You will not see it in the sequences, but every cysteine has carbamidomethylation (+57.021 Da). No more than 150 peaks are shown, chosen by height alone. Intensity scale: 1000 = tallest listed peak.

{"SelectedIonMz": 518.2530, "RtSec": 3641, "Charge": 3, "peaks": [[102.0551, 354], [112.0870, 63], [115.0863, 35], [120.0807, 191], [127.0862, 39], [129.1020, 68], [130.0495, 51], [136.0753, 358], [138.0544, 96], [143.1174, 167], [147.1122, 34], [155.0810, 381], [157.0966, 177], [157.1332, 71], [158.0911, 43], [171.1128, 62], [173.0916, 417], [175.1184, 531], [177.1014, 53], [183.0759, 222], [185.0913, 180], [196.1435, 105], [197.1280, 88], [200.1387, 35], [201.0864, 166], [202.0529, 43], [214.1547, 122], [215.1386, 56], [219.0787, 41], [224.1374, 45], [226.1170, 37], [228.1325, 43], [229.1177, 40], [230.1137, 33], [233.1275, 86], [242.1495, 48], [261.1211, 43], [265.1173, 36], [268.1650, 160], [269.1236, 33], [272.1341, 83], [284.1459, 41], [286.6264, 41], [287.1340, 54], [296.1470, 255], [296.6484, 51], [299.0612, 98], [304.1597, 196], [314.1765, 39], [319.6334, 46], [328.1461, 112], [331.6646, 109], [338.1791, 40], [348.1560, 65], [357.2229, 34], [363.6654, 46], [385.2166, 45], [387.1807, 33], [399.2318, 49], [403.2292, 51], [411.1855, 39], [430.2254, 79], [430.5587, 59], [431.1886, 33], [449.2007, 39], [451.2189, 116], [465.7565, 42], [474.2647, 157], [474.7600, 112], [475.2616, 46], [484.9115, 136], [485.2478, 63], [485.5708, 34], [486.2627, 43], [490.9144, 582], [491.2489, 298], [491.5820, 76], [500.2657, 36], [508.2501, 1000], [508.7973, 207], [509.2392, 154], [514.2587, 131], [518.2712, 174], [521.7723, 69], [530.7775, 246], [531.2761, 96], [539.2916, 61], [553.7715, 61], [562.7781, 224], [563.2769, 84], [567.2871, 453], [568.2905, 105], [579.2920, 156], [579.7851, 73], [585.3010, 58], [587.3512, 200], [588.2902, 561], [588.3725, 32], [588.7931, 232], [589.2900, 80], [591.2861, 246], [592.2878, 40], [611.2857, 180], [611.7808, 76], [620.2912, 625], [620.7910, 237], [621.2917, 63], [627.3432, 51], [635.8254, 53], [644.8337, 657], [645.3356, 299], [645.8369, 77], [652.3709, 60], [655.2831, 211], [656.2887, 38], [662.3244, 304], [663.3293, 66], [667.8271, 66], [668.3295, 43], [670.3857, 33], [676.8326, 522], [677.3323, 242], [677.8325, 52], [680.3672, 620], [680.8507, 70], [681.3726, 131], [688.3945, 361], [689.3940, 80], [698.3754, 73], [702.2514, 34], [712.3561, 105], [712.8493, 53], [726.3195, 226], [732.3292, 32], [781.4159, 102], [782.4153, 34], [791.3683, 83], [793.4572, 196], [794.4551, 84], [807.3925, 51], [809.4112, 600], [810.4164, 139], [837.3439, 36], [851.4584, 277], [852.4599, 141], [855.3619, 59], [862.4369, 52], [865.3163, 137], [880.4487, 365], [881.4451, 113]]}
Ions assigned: 175.1184: y1, 304.1597: y2, 226.1170: y3^2, 508.2501: y4, 655.2831: y5, 328.1461: y5^2, 726.3195: y6, 363.6654: y6^2, 855.3619: y7, 562.7781: y9^2, 620.2912: y10^2, 676.8326: y11^2, 712.3561: y12^2, 201.0864: b2, 585.3010: b5, 698.3754: b6, 158.0911: y1-NH3, 287.1340: y2-NH3, 591.2861: y5-CH4SO, 296.1470: y5-CH4SO^2, 319.6334: y5-NH3^2, 662.3244: y6-CH4SO, 331.6646: y6-CH4SO^2, 791.3683: y7-CH4SO, 837.3439: y7-H2O, 530.7775: y9-CH4SO^2, 553.7715: y9-H2O^2, 588.2902: y10-CH4SO^2, 611.2857: y10-H2O^2, 644.8337: y11-CH4SO^2, 667.8271: y11-H2O^2, 183.0759: b2-H2O, 411.1855: b4-H2O, 567.2871: b5-H2O, 284.1459: b5-H2O^2, 680.3672: b6-H2O, 809.4112: b7-H2O, 880.4487: b8-H2O, 102.0551: a1, 173.0916: a2, 670.3857: a6, 219.0787: int. AM[+15.9949], 229.1177: int. ID, 272.1341: int. DR, 385.2166: int. IDR, 399.2318: int. RLE, 514.2587: int. DRLE, 112.0870: imm R-NH3, 120.0807: imm F, 296.6484: y5-CH4SO^2 13C, 531.2761: y9-CH4SO^2 13C, 563.2769: y9^2 13C, 568.2905: b5-H2O 13C, 588.7931: y10-CH4SO^2 13C, 589.2900: y10-CH4SO^2 13C2, 592.2878: y5-CH4SO 13C, 620.7910: y10^2 13C, 621.2917: y10^2 13C2, 645.3356: y11-CH4SO^2 13C, 645.8369: y11-CH4SO^2 13C2, 656.2887: y5 13C, 663.3293: y6-CH4SO 13C, 668.3295: y11-H2O^2 13C, 677.3323: y11^2 13C, 677.8325: y11^2 13C2, 681.3726: b6-H2O 13C, 810.4164: b7-H2O 13C, 881.4451: b8-H2O 13C
Match: EAIDRLEAM[+15.9949]GFER
Match confidence: secure
Mods: oxidation on M9
Molecular formula: C65H105N19O23S
Calculated mass: 1551.7351 Da
Error: +1.3 ppm
Bond coverage: 12 of 12

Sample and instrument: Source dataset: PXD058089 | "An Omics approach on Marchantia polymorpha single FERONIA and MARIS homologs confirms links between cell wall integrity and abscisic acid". The biological source of the sample is Marchantia polymorpha. Experimental condition: run type: fraction series; material: thallus with rhizoids; pooled conditions: Tak-1, Tak-2, Mpfer-1, Mpmri-1; extract: strong cation exchange fractionation; fraction: SCX fraction 8. Digest: trypsin. For these measurements the instrument was Q Exactive Plus and fragmentation was done by HCD.